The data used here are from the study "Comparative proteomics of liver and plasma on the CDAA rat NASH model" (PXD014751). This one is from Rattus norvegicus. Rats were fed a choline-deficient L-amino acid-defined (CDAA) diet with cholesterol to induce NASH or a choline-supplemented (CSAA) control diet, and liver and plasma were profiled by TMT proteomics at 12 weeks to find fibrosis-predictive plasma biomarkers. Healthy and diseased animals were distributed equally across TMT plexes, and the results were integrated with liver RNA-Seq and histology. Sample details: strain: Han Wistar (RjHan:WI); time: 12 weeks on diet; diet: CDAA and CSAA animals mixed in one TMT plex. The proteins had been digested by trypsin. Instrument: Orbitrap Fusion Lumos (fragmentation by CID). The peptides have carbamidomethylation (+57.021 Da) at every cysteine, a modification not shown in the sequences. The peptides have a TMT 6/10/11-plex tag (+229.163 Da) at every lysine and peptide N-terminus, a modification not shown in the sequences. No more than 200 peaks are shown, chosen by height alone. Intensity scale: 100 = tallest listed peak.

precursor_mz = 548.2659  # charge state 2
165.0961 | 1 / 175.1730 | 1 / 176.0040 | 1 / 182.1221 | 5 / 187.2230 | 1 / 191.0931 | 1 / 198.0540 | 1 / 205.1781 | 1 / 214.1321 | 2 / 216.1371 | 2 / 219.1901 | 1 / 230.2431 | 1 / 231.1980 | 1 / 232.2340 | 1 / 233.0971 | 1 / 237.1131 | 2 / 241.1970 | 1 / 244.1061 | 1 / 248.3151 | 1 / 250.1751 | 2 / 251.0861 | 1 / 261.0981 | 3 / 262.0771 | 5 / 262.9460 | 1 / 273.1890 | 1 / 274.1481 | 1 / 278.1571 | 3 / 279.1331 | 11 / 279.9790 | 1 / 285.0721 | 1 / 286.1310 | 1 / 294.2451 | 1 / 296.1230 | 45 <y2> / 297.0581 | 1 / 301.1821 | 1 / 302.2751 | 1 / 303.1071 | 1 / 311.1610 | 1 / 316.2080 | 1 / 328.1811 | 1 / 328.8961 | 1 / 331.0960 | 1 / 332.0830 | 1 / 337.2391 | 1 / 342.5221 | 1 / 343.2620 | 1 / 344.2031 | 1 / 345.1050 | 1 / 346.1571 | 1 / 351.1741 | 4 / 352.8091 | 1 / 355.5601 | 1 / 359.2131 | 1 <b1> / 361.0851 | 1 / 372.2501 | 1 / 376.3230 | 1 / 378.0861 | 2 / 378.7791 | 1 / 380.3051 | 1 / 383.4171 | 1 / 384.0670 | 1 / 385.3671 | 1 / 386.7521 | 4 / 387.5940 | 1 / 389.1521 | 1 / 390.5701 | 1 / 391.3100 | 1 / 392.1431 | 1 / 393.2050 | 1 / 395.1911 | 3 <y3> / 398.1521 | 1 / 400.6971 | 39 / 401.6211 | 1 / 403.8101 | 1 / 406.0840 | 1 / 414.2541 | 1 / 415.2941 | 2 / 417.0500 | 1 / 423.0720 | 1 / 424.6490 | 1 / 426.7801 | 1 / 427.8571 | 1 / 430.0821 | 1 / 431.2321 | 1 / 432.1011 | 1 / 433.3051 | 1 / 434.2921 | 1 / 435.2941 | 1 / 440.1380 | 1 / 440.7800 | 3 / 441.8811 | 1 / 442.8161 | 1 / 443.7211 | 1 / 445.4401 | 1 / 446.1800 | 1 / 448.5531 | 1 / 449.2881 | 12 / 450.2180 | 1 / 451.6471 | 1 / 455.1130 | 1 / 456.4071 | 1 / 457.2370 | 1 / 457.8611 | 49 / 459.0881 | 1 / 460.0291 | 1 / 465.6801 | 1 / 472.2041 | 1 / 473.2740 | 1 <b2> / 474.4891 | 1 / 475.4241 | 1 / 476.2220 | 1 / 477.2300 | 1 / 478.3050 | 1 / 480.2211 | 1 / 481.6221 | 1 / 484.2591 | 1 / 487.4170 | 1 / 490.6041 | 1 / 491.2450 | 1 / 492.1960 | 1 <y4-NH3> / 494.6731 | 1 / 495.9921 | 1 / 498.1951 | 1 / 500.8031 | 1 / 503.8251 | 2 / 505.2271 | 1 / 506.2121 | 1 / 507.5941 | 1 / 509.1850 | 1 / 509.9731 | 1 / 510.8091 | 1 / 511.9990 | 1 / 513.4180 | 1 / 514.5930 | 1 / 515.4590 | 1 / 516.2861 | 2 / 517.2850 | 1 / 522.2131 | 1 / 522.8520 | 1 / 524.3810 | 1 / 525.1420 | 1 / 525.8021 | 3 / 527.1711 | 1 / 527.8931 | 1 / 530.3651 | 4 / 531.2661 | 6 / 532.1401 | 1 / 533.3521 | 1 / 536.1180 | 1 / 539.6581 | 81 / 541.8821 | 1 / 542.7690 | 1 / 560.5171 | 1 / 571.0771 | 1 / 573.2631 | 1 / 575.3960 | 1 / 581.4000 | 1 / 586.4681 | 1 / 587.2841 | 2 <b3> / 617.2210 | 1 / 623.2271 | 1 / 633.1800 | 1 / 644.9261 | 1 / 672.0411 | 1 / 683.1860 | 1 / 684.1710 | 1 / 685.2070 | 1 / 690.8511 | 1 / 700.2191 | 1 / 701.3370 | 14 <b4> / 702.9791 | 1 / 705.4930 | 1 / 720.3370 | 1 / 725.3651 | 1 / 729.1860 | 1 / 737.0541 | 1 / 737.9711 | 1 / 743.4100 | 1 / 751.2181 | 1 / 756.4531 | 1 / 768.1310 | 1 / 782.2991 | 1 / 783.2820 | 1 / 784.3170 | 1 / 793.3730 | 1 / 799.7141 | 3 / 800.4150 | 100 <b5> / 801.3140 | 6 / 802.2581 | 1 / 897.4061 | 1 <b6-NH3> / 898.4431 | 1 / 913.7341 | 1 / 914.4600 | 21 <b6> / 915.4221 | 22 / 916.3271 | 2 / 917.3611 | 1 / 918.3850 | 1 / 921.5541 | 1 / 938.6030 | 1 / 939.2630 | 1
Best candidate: ENNNVNY
Chance of being right: 0.98
Explained intensity: 36%; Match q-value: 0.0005; Peptide ends: one end was not made by the enzyme; Residues the ladder does not order: none